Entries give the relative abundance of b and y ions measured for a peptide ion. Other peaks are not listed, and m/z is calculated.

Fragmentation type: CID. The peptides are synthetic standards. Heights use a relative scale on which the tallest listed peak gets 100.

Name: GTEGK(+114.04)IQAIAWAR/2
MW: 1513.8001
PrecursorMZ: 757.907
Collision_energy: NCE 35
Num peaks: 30
246.156 13 y2
288.119 1 b3
344.200 1 y6^2
345.140 1 b4
414.714 2 b7^2
432.235 39 y3
464.772 1 y8^2
503.272 100 y4
506.775 2 b9^2
542.293 5 b10^2
585.841 13 y9^2
587.278 33 b5
614.352 31 y10^2
616.357 34 y5
635.333 5 b11^2
670.852 9 b12^2
678.873 17 y11^2
687.394 49 y6
700.362 89 b6
729.397 23 y12^2
815.452 85 y7
828.421 18 b7
899.458 16 b8
928.536 74 y8
1012.542 52 b9
1083.579 28 b10
1170.674 3 y9
1227.696 8 y10
1269.659 19 b11
1340.696 9 b12

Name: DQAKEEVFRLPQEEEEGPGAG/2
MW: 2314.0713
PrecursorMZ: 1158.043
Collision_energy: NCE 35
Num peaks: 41
358.172 6 y5
443.225 2 b4
487.215 5 y6
572.267 5 b5
616.257 4 y7
684.823 2 y13^2
701.310 5 b6
745.300 5 y8
758.357 2 y14^2
785.897 3 b13^2
800.378 8 b7
850.418 5 b14^2
872.413 2 y16^2
874.342 3 y9
914.939 9 b15^2
936.934 3 y17^2
947.447 10 b8
979.461 40 b16^2
1000.982 18 y18^2
1002.401 4 y10
1007.971 24 b17^2
1036.500 14 y19^2
1056.498 6 b18^2
1085.008 13 b19^2
1099.454 81 y11
1100.529 80 y20^2
1103.548 53 b9
1120.527 83 b20^2
1212.538 21 y12
1216.632 100 b10
1313.685 5 b11
1368.639 32 y13
1441.743 18 b12
1515.707 36 y14
1570.786 24 b13
1614.776 16 y15
1699.829 21 b14
1743.818 11 y16
1828.871 18 b15
1872.861 11 y17
1957.914 21 b16

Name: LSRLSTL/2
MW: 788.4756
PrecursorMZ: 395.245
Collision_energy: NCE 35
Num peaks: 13
132.102 29 y1
201.123 12 b2
233.150 34 y2
320.182 24 y3
329.698 17 b6^2
338.703 12 y6^2
357.224 15 b3
433.266 3 y4
470.309 27 b4
557.341 47 b5
589.367 24 y5
658.388 100 b6
676.399 35 y6

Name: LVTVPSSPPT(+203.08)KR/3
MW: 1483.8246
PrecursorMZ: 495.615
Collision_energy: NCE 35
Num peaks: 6
213.160 7 b2
413.276 1 b4
536.785 19 y8^2
586.320 3 y9^2
636.843 100 y10^2
686.378 1 y11^2

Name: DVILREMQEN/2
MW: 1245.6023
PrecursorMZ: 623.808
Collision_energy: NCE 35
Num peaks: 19
215.103 12 b2
262.103 18 y2
328.187 24 b3
390.162 31 y3
441.271 14 b4
493.260 9 b8^2
516.761 68 y8^2
521.202 12 y4
557.782 42 b9^2
566.295 10 y9^2
597.372 41 b5
650.245 23 y5
726.414 19 b6
806.346 39 y6
857.455 100 b7
919.430 41 y7
985.514 93 b8
1032.514 15 y8
1114.556 54 b9

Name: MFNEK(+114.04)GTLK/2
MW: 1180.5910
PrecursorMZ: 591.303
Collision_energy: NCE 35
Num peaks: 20
260.197 5 y2
279.116 21 b2
330.706 1 y5^2
361.245 6 y3
393.159 10 b3
395.227 2 y6^2
418.266 38 y4
452.248 30 y7^2
461.708 1 b7^2
518.250 4 b8^2
522.202 14 b4
525.783 54 y8^2
660.404 40 y5
764.340 19 b5
789.446 30 y6
821.361 4 b6
903.489 100 y7
922.409 7 b7
1035.493 22 b8
1050.558 14 y8

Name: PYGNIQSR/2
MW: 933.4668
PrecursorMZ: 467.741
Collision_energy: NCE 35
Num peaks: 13
175.119 2 y1
261.123 21 b2
262.151 11 y2
318.145 4 b3
390.210 28 y3
419.214 5 y7^2
432.188 8 b4
503.294 8 y4
545.272 4 b5
617.337 8 y5
673.330 2 b6
674.358 100 y6
837.421 28 y7

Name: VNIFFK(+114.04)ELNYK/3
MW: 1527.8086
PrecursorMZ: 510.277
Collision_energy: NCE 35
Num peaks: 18
214.119 16 b2
310.176 4 y2
327.203 7 b3
424.219 10 y3
432.242 4 b6^2
454.745 30 y6^2
474.271 6 b4
496.764 3 b7^2
528.280 35 y7^2
537.303 13 y4
601.814 33 y8^2
621.340 5 b5
658.356 100 y9^2
666.346 19 y5
691.859 1 b10^2
715.377 24 y10^2
908.484 1 y6
1055.552 1 y7

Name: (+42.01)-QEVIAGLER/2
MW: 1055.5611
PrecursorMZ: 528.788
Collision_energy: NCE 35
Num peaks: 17
175.119 4 y1
300.119 15 b2
304.162 18 y2
329.698 2 y6^2
399.187 39 b3
417.246 11 y3
443.753 22 y8^2
474.267 100 y4
512.271 63 b4
545.304 65 y5
583.309 89 b5
640.330 14 b6
658.388 56 y6
753.414 19 b7
757.457 18 y7
882.457 6 b8
886.499 48 y8

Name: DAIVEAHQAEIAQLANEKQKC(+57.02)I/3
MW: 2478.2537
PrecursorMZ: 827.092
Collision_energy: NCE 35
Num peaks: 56
292.133 13 y2
300.155 13 b3
338.694 1 y5^2
368.685 1 b7^2
399.224 6 b4
420.228 8 y3
432.714 2 b8^2
460.237 4 y7^2
468.233 5 b9^2
495.755 3 y8^2
528.266 6 b5
532.754 13 b10^2
548.286 6 y4
552.298 5 y9^2
589.296 18 b11^2
599.304 10 b6
616.327 5 y10^2
624.815 12 b12^2
651.845 16 y11^2
676.381 16 y5
688.844 19 b13^2
708.387 10 y12^2
736.362 13 b7
745.386 28 b14^2
772.909 11 y13^2
780.904 6 b15^2
805.424 27 y6
808.427 27 y14^2
837.926 1 b16^2
864.421 18 b8
872.457 19 y15^2
902.447 21 b17^2
919.467 24 y7
935.458 8 b9
940.986 94 y16^2
966.495 6 b18^2
976.505 72 y17^2
990.504 36 y8
1030.524 25 b19^2
1041.026 98 y18^2
1064.501 32 b10
1090.560 100 y19^2
1094.572 75 b20^2
1103.588 13 y9
1147.102 3 y20^2
1174.587 4 b21^2
1177.585 16 b11
1182.621 1 y21^2
1231.646 5 y10
1248.622 14 b12
1302.683 4 y11
1376.680 8 b13
1415.767 1 y12
1489.765 4 b14
1560.802 4 b15
1803.887 1 b17